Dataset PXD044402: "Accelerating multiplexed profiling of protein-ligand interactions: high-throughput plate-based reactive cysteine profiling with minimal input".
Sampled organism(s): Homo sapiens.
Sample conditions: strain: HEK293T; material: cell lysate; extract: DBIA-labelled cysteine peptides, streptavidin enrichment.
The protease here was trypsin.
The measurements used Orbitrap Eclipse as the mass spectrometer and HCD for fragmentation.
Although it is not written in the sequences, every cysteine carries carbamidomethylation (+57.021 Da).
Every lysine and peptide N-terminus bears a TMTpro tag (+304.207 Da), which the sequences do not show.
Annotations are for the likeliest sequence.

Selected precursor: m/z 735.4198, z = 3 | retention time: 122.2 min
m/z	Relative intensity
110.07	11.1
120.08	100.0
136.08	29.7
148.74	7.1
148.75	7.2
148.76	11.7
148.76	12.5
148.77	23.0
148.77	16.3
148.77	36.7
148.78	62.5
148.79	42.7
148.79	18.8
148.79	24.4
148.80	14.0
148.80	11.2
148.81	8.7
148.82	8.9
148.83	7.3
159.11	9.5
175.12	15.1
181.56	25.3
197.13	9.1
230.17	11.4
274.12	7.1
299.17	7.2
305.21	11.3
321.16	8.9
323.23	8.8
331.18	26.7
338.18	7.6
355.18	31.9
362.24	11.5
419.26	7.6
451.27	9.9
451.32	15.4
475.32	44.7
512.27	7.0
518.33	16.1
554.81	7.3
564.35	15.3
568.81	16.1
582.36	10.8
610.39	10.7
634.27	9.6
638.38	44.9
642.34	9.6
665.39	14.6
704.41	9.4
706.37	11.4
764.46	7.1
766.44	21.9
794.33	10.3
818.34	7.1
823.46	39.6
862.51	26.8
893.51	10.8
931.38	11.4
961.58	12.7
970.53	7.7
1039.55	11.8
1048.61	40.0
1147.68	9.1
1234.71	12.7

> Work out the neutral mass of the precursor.
With 1.00728 as the proton mass, (m/z − 1.00728) × 3 = 2203.238 Da.

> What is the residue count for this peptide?
Residue count: 17.

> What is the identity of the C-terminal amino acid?
R (arginine).

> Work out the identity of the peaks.
175.12 (y1+ +R), 338.18 (y2+ +Y), 451.27 (y3+ +I), 564.35 (y4+ +I), 862.51 (y7+ +QGI), 961.58 (y8+ +V), 1048.61 (y9+ +S), 1147.68 (y10+ +V), 1234.71 (y11+ +S), 362.24 (b1+ +G), 475.32 (b2+ +L), 638.38 (b3+ +Y), 766.44 (b4+ +Q), 823.46 (b5+ +G), 970.53 (b6+ +F), 321.16 (y2-NH3+), 1039.55 (b7-H2O+), 610.39 (a3+), 299.17 (QGI internal), 120.08 (immonium F), 136.08 (immonium Y), 305.21 (whole tag)

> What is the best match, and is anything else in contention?
GLYQGFSVSVQGIIIYR (confidence 0.99)

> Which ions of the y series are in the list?
y1, y2, y3, y4, y7, y8, y9, y10 and y11.

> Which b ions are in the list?
b1, b2, b3, b4, b5 and b6.